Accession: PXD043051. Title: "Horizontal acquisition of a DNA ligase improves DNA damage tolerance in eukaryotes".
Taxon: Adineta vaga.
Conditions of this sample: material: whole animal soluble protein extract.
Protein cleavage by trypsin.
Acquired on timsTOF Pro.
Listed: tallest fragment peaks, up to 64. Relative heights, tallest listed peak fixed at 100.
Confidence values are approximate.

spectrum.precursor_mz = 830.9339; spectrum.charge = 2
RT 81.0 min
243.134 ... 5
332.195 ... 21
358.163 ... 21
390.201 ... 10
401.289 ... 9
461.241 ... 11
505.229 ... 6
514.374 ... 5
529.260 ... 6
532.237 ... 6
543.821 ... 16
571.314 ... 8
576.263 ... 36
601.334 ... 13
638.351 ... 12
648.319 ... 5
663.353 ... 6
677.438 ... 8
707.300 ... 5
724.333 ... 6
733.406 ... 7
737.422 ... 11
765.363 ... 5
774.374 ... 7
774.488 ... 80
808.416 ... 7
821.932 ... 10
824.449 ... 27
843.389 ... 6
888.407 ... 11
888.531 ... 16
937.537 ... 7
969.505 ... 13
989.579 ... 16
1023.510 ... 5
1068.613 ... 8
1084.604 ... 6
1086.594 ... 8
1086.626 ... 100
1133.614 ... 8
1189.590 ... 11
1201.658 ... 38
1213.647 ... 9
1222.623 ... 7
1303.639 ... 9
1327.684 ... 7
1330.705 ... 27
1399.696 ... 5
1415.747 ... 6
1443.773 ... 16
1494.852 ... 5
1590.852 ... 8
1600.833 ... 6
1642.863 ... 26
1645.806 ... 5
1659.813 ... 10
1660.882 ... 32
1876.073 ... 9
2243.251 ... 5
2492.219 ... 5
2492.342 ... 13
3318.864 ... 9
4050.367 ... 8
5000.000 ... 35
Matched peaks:
638.35: y5+
737.42: y6+ +V
824.45: y7+ +S
937.54: y8+ +I
1084.60: y9+ +F
1213.65: y10+ +E
1327.68: y11+ +N
724.33: b6+
1023.51: b9+ +ISV
707.30: b6-NH3+
821.93: p-H2O++
Interpretation: GYLNEFISVYTLNK
P(correct): 90%
Modified residues: none
Elemental formula: C78H117N17O23
Explained intensity: 12%
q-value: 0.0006
Observed mass: 1659.853 Da